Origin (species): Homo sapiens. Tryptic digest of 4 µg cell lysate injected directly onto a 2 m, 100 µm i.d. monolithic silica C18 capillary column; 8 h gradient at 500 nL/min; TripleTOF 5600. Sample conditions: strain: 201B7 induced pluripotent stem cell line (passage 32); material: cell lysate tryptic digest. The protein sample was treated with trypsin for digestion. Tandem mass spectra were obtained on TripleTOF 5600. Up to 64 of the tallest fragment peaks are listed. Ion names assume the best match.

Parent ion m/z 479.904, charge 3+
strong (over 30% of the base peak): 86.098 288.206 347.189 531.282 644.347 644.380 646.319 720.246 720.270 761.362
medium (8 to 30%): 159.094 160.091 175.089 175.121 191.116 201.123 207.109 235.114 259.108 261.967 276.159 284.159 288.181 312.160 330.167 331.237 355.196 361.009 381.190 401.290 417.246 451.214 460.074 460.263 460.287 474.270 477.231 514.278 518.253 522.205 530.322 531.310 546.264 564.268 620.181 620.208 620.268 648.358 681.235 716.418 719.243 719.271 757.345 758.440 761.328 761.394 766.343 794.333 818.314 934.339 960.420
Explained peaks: [(86.098, "imm. L/I"), (207.109, "a2"), (276.159, "y2"), (330.167, "y3-17"), (347.189, "y3"), (381.190, "y7(2+)"), (477.231, "b4"), (514.278, "y5-17"), (531.310, "y5"), (546.264, "b5-18"), (564.268, "b5"), (761.362, "y7"), (960.420, "b9-18")]
Candidate: SFLESIDDALAEK 98%
Molecular formula: C63H100N14O24
Calculated mass: 1436.7035 Da
Intensity explained: 27%
Backbone bonds with an ion: 6 of 12
Protein: TGF-beta-activated kinase 1 and MAP3K7-binding protein 1 (TAB1, Q15750)
Residues: 116-128
Taxon: Homo sapiens
Precursor neutral mass: 1436.690 Da
Order not fixed by the main ion series: S1-E4, A9-L10, E12-K13